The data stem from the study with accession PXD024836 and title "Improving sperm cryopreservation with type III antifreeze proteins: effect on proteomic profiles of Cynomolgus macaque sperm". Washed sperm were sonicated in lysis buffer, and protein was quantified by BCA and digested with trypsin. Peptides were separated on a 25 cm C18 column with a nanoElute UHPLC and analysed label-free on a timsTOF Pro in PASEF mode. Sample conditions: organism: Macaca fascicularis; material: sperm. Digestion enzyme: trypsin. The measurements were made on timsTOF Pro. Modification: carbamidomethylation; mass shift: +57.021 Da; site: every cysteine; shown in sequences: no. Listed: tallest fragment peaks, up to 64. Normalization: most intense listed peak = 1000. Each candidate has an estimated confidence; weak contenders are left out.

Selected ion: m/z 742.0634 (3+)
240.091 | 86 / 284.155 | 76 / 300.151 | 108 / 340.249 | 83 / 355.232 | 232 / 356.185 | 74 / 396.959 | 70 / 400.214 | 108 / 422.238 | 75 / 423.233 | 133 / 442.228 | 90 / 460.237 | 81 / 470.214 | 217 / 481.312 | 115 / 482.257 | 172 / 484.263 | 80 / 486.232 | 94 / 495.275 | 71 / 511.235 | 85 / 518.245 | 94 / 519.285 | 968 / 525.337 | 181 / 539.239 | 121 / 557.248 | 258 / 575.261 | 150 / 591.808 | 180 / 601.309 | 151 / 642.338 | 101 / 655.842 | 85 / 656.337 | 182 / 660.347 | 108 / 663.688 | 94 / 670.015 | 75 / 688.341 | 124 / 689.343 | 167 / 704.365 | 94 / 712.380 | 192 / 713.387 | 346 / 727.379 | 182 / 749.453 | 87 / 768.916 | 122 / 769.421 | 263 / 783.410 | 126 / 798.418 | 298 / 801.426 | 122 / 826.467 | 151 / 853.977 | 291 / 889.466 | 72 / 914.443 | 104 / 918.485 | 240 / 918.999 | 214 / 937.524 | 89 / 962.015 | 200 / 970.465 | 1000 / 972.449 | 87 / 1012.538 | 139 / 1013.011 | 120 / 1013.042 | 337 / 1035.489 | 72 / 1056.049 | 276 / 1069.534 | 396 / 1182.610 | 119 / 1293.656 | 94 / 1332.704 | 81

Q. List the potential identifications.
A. LSTSEGLILQLVGDAAHPQFK
Probability correct: 99%
Could also be: none in contention

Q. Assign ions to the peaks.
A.
ion	m/z
y3	422.238
y4	519.285
y5	656.337
y6	727.379
y7	798.418
y9	970.465
y10	1069.534
y11	1182.610
y11++	591.808
y12++	655.842
y13++	712.380
y14++	768.916
y16++	853.977
y17++	918.485
y18++	962.015
y19++	1012.538
y20++	1056.049
y20+++	704.365
b5	518.245
b6	575.261
b7	688.341
b8	801.426
y12-NH3	1293.656
b3-H2O	284.155
b6-H2O	557.248
b8-H2O	783.410
a7	660.347
int. EGL	300.151
int. ILQ	355.232